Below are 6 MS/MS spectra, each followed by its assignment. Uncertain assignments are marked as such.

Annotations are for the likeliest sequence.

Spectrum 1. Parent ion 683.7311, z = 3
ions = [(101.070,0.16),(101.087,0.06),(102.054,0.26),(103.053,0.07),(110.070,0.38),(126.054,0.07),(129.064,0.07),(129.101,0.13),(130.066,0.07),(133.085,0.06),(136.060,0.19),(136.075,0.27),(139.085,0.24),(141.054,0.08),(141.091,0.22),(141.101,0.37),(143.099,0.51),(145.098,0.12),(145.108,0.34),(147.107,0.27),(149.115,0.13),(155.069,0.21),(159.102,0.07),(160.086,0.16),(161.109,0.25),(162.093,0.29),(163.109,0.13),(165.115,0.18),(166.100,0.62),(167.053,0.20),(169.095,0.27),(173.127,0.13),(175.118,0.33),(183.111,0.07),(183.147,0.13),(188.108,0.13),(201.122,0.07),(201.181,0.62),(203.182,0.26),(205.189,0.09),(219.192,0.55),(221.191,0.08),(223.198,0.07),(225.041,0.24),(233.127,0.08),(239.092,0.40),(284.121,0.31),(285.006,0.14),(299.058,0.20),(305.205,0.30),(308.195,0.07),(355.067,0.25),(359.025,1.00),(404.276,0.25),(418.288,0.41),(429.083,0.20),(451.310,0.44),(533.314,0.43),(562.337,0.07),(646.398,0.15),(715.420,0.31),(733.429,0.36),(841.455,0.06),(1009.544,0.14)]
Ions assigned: immonium Q 101.070, immonium E 102.054, intact tag 305.205, b1 404.276, y1 451.310, b2 533.314, y2-NH3 562.337, b3 646.398, b4-H2O 715.420, b4 733.429, y4 841.455, y6 1009.544
Putative peptide: (itraq8)-VELSPPLPADFQK(itraq8) (confidence 90%)
Precursor neutral mass: 2048.171 Da

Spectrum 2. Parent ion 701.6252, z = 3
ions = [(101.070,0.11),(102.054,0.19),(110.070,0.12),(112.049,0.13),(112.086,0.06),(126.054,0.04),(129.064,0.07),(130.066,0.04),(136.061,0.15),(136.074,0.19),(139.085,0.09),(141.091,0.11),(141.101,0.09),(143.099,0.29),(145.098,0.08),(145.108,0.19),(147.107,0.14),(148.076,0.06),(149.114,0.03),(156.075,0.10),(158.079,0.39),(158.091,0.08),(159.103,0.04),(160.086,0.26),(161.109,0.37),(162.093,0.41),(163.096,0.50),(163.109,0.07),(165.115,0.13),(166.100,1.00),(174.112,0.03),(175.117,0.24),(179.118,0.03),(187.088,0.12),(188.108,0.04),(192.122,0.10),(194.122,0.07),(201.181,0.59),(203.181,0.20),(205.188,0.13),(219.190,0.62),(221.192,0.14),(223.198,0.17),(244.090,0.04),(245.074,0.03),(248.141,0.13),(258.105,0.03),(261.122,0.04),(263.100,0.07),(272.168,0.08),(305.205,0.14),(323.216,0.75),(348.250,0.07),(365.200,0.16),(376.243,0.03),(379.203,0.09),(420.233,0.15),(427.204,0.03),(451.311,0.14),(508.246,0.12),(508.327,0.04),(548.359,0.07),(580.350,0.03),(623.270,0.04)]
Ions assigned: immonium Q 101.070, immonium E 102.054, immonium R-NH3 112.086, immonium Y 136.074, y1-NH3 158.091, y1 175.117, y3 379.203, b1 420.233, y4 508.246, y5 623.270
Putative peptide: (itraq8)-DRQDSDSEY(ph)DEFGR (confidence 75%) or (itraq8)-DRQDS(ph)DSEYDEFGR (confidence 5%) or (itraq8)-DRQDSDS(ph)EYDEFGR (confidence 5%)
The site of the modification is ambiguous.
Precursor neutral mass: 2101.854 Da

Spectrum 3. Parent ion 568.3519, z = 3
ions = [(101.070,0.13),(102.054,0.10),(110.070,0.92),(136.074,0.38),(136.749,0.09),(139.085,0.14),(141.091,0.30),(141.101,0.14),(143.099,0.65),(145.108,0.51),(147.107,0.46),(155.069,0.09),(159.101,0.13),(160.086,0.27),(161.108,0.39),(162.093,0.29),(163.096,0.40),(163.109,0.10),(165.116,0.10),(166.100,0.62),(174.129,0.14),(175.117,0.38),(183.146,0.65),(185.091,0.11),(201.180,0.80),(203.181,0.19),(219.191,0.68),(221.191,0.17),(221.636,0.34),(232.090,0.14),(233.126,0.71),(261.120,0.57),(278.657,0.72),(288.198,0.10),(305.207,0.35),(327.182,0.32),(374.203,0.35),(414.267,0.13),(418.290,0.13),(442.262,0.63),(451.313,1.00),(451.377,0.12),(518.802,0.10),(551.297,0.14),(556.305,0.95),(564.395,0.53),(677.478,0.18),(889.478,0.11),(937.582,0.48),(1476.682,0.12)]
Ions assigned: immonium H 110.070, immonium Y 136.074, b1 2+ 221.636, b2 2+ 278.657, intact tag 305.207, b3 2+ 327.182, internal-LPY 374.203, a1 414.267, b1 442.262, y1 451.313, b2 556.305, y2 564.395, y3 677.478, y5 937.582
Putative peptide: (itraq8)-HNPLPYLLK(itraq8) (confidence 99%)
Precursor neutral mass: 1702.034 Da

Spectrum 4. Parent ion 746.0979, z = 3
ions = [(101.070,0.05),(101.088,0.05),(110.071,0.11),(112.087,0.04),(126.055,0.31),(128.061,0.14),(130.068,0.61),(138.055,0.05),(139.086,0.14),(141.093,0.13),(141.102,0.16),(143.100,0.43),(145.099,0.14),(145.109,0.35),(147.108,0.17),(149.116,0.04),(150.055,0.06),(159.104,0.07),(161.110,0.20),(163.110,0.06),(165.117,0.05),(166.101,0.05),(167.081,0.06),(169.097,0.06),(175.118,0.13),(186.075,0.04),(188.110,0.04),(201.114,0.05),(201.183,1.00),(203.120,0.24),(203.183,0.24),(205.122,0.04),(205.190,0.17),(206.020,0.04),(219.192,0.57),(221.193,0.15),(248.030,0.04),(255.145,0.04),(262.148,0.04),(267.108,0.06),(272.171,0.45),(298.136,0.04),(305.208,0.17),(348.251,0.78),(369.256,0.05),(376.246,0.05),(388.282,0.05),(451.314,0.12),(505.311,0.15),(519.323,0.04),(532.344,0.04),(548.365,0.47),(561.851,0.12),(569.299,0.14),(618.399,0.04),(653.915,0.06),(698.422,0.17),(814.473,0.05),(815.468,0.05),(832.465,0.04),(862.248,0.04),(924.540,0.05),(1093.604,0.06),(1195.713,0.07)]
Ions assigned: immonium Q 101.070, intact tag 305.208, b1 2+ 369.256, y1 451.314, b4 2+ 505.311, y2 548.365, b5 2+ 561.851, b6 2+ 618.399, b7 2+ 653.915
Putative peptide: (itraq8)-K(itraq8)TGNLLAS(ph)SQPK(itraq8) (confidence 60%) or (itraq8)-K(itraq8)TGNLLASS(ph)QPK(itraq8) (confidence 30%)
The site of the modification is ambiguous.
Precursor neutral mass: 2235.272 Da

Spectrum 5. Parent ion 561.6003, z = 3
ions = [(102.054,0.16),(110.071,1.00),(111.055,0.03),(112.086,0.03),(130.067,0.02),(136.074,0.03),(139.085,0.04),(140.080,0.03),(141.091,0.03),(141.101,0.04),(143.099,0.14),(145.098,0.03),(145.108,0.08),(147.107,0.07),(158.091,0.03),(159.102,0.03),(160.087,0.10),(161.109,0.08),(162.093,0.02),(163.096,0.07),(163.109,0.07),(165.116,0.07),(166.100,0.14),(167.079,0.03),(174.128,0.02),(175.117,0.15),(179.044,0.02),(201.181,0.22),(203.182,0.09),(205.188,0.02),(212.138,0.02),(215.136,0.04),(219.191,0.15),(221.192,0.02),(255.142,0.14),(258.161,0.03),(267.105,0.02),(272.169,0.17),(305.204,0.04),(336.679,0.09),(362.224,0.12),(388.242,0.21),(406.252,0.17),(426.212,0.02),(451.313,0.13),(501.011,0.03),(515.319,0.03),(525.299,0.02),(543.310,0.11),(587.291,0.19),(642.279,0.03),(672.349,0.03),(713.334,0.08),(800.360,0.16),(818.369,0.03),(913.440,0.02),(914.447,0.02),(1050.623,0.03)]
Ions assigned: immonium E 102.054, immonium H 110.071, immonium R-NH3 112.086, y1-NH3 158.091, y1 175.117, y2-NH3 255.142, internal-HE 267.105, y2 272.169, b3 2+ 336.679, b1 406.252, a2 515.319, b2-H2O 525.299, b2 543.310, y5 587.291, b3 672.349, y7-H3PO4 713.334, y8-H3PO4 800.360, y9-H3PO4 913.440, y9-H3PO4 M+1 914.447
Putative peptide: (itraq8)-THELSGS(ph)PSMPR (confidence 95%)
Precursor neutral mass: 1681.779 Da

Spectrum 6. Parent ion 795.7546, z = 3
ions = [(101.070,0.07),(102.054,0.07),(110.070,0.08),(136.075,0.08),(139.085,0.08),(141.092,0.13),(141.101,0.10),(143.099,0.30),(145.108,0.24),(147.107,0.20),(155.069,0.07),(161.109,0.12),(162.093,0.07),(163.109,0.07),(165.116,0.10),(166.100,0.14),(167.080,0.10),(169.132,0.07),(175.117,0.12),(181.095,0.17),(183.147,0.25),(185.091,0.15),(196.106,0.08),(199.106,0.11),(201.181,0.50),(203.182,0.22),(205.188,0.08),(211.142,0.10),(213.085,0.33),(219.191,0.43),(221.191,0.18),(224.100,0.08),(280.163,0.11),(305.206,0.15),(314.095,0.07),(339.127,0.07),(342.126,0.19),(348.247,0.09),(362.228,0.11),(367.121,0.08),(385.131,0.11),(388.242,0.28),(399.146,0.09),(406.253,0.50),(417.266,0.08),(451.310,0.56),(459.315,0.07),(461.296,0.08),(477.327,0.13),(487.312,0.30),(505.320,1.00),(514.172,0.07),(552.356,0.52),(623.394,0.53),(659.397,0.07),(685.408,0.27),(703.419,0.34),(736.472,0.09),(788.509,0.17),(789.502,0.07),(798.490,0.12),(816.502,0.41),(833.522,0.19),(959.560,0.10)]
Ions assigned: immonium E 102.054, internal-PT-H2O 181.095, internal-IP-CO 183.147, internal-PD-CO 185.091, internal-PT 199.106, internal-IP 211.142, internal-PD 213.085, intact tag 305.206, internal-PDE 342.126, internal-PDEG 399.146, b1 406.253, y5 2+ 417.266, y1 451.310, a2 477.327, b2-H2O 487.312, b2 505.320, y2 552.356, y3 623.394, b4-H2O 685.408, b4 703.419, y4 736.472, a5 788.509, b5-H2O 798.490, b5 816.502, y5 833.522, y7-H3PO4 959.560
Putative peptide: (itraq8)-TVPTIPDEGNGS(ph)PLATK(itraq8) (confidence 99%)
Precursor neutral mass: 2384.242 Da

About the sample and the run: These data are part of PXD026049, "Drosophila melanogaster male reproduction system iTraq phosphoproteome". Origin (species): Drosophila melanogaster. The study asks how Wolbachia (wMel) infection changes the phosphoproteome of the male reproductive system of Drosophila melanogaster, in relation to spermatogenesis. Male reproductive systems from Wolbachia-infected flies and uninfected (Wolbachia-free) flies were compared in three biological replicates each using iTRAQ labelling and phosphopeptide enrichment. Male reproductive systems (testis, accessory gland, ejaculatory duct and bulb) dissected; proteins extracted, digested, iTRAQ-labelled, phosphopeptides enriched with TiO2; LC-MS/MS on Q Exactive HF. Conditions of this sample: material: male reproductive system (testis, accessory gland, ejaculatory duct, ejaculatory bulb); extract: TiO2 phosphopeptide enrichment; mixed conditions: Wolbachia wMel-infected and uninfected males, 3 replicates each. Protease: trypsin. The mass spectrometer used was Q Exactive HF, with HCD as the fragmentation method.